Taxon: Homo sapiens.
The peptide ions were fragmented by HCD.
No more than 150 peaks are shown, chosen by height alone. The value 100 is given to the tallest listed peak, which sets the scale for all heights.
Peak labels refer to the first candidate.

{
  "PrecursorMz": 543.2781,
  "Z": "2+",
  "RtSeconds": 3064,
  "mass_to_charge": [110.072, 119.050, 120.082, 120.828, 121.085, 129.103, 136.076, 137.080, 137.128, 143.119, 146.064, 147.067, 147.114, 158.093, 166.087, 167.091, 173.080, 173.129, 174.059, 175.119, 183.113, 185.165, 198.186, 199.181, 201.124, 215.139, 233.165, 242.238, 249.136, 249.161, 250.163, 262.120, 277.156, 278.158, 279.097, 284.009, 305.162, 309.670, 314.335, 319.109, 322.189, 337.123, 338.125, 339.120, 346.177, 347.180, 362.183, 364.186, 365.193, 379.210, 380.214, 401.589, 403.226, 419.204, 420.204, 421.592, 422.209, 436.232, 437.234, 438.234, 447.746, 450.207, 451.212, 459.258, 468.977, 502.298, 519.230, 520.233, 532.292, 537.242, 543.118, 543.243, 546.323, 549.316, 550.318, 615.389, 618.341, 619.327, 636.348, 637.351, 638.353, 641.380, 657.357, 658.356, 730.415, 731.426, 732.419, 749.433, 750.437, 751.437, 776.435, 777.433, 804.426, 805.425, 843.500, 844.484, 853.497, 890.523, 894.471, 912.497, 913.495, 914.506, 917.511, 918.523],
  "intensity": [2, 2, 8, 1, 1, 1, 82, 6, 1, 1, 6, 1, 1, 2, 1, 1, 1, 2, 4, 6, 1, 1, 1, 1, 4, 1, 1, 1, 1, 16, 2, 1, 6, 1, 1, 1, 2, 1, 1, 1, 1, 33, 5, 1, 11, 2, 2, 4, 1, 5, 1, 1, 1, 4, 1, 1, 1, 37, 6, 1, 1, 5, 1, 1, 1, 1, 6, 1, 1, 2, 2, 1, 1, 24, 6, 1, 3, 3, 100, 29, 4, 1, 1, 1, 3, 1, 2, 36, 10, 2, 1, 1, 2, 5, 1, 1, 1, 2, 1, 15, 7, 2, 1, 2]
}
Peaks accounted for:
m/z 636.348: y6
m/z 136.076: Y immonium
m/z 436.232: y4
m/z 749.433: y7
m/z 337.123: b2
m/z 637.351: y6 M+1
m/z 549.316: y5
m/z 249.161: YL-CO internal
m/z 912.497: y8
m/z 346.177: YLS-H2O internal
m/z 750.437: y7 M+1
m/z 120.082: F immonium
m/z 913.495: y8 M+1
m/z 277.156: YL internal
m/z 437.234: y4 M+1
m/z 175.119: y1
m/z 550.318: y5 M+1
m/z 137.080: Y immonium M+1
m/z 146.064: a1
m/z 519.230: b4-H2O
m/z 379.210: y3
m/z 338.125: b2 M+1
m/z 450.207: b3
m/z 638.353: y6 M+2
m/z 201.124: LS internal
m/z 364.186: YLS internal
m/z 174.059: b1
m/z 419.204: y4-NH3
m/z 619.327: y6-NH3
m/z 618.341: y6-H2O
m/z 173.129: LS-CO internal
m/z 914.506: y8 M+2
m/z 347.180: YLS-H2O internal M+1
m/z 751.437: y7 M+2
m/z 305.162: y2-NH3
m/z 537.242: b4
m/z 362.183: y3-NH3
m/z 250.163: YL-CO internal M+1
m/z 158.093: y1-NH3
m/z 520.233: b4-H2O M+1
m/z 262.120: GGF internal
m/z 532.292: y5-NH3
m/z 380.214: y3 M+1
m/z 121.085: F immonium M+1
m/z 420.204: y4-NH3 M+1
m/z 447.746: y8-H2O++
m/z 422.209: a3
m/z 451.212: b3 M+1
m/z 438.234: y4 M+2
m/z 309.670: y6-H2O++
m/z 365.193: YLS internal M+1
m/z 322.189: y2
m/z 319.109: b2-H2O
m/z 278.158: YL internal M+1
m/z 183.113: LS-H2O internal
m/z 147.067: a1 M+1
Proposed sequence: (ac)-MYLSLGGFR (prob. 99%)
Modified residues: acetylation on the N-terminus; Formula: C50H76N12O13S; Explained intensity: 91%; Source protein: Beta-1,4-galactosyltransferase 3 (B4GALT3, O60512); Protein positions: 24-32; Precursor neutral mass: 1084.542 Da; Order not fixed by the main ion series: none